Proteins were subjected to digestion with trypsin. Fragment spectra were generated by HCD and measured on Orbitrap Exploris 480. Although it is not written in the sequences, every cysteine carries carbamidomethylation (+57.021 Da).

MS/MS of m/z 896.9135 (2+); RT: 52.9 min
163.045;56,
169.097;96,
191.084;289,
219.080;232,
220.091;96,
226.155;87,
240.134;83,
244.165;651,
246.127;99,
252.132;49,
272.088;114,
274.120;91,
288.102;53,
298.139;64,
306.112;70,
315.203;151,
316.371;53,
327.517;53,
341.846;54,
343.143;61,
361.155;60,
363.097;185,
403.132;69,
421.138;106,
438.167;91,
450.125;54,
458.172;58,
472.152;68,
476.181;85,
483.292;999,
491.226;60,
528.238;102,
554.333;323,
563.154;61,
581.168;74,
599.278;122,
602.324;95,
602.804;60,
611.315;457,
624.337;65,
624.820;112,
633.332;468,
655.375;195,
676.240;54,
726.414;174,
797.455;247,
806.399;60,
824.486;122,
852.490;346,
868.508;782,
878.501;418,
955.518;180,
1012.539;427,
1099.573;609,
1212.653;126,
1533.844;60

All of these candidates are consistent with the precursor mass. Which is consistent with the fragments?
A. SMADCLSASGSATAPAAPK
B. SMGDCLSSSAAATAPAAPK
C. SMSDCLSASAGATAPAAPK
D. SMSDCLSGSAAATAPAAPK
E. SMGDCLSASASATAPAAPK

D

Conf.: 0.99
Annotation: y2 = 244.17, y3 = 315.20, y5 = 483.29, y6 = 554.33, y7 = 655.38, y8 = 726.41, y9 = 797.46, y11 = 955.52, y12 = 1012.54, y13 = 1099.57, y14 = 1212.65, b2 = 219.08, b3 = 306.11, b4 = 421.14, b5 = 581.17, y2-H2O = 226.16, b3-H2O = 288.10, b4-H2O = 403.13, b5-H2O = 563.15, b6-H2O = 676.24, a2 = 191.08, int(AP) = 169.10, int(APA) = 240.13, int(CL-CO) = 246.13, int(CL) = 274.12, int(CLS-H2O) = 343.14, int(CLS) = 361.16, int(SDC) = 363.10, int(SDCL) = 476.18